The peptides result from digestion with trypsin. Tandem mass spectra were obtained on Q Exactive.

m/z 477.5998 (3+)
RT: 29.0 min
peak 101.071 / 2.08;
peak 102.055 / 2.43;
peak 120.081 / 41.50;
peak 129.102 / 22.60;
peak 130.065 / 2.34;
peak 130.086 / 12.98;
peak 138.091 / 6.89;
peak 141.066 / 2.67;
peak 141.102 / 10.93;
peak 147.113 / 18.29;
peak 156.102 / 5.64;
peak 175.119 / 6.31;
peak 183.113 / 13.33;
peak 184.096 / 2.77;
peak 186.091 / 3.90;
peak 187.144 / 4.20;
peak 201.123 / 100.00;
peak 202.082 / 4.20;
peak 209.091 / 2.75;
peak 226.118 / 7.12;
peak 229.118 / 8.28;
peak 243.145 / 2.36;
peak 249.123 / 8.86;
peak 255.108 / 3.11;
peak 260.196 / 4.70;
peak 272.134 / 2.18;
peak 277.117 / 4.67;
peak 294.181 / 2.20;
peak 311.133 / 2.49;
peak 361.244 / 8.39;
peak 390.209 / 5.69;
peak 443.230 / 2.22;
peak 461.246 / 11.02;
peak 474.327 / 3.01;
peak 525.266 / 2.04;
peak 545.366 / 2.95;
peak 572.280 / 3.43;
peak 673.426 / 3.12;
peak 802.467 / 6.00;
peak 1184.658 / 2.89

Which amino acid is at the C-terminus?
That is lysine (K).

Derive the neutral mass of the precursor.
Take the m/z, subtract 1.00728, multiply what remains by 3, and you get 1429.778 Da.

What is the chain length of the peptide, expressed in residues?
Length: 13 residues.

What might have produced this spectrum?
#1 DLGTNKEQAITIK (confident)

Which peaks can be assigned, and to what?
101.071 imm(Q) | 102.055 imm(E) | 129.102 y1-H2O | 130.086 y1-NH3 | 147.113 y1 | 201.123 a2 | 229.118 b2 | 243.145 internal NK | 260.196 y2 | 361.244 y3 | 474.327 y4 | 545.366 y5 | 673.426 y6 | 802.467 y7 | 1184.658 y11-H2O

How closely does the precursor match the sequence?
The theoretical value, m/z 477.5998, yields a relative error of -0.1 ppm.

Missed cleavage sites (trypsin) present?
Total missed: 1 (after K6).

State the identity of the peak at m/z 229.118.
m/z 229.118 corresponds to b2, i.e. the first 2 residues (DL), charge 1+.